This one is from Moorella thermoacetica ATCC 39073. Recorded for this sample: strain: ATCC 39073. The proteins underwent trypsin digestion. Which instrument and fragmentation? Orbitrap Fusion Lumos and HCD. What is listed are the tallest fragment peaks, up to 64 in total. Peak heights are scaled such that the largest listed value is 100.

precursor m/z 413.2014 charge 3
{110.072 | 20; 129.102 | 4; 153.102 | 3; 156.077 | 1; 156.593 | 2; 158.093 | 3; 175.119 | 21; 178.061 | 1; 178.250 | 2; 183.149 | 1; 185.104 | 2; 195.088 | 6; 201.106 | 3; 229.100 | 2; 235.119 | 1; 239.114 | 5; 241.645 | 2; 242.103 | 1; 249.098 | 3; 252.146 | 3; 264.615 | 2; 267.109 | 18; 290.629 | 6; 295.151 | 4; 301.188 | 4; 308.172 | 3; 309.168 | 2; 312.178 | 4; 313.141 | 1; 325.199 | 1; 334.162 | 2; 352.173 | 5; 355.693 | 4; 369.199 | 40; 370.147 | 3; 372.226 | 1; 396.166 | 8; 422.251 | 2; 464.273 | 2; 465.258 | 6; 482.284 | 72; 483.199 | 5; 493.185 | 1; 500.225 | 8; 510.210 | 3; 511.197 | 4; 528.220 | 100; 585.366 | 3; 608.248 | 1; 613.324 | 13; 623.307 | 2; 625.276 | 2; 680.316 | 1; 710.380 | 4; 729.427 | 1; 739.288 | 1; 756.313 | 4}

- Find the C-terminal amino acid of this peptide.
  Arginine (R)

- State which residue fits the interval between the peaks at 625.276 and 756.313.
  A residue mass of 131.040, that of methionine (M), matches the observed gap of 131.037.

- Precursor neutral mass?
  The calculation (m/z − 1.00728) × 3 returns 1236.582 Da.

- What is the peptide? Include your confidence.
  HEFNPMLGHR (99%)

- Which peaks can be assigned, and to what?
  110.072 is Imm-H, 156.593 is y(2)++, 158.093 is y(1)-NH3, 175.119 is y(1), 185.104 is y(3)++, 195.088 is int. GH, 201.106 is int. PM-CO, 229.100 is int. PM, 239.114 is a(2), 241.645 is y(4)++, 249.098 is b(2)-H2O, 264.615 is b(4)++, 267.109 is b(2), 295.151 is y(2)-NH3, 308.172 is int. LGH, 312.178 is y(2), 313.141 is b(5)++, 352.173 is y(3)-NH3, 355.693 is y(6)++, 369.199 is y(3), 370.147 is b(6)-NH3++, 396.166 is b(3)-H2O, 464.273 is y(4)-H2O, 465.258 is y(4)-NH3, 482.284 is y(4), 500.225 is a(4), 510.210 is b(4)-H2O, 511.197 is b(4)-NH3, 528.220 is b(4), 608.248 is b(5)-NH3, 613.324 is y(5), 625.276 is b(5), 710.380 is y(6), 739.288 is b(6)-NH3, 756.313 is b(6)

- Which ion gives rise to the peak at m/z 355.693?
  The peak at m/z 355.693 belongs to y(6)++, i.e. the last 6 residues (PMLGHR), charge 2+.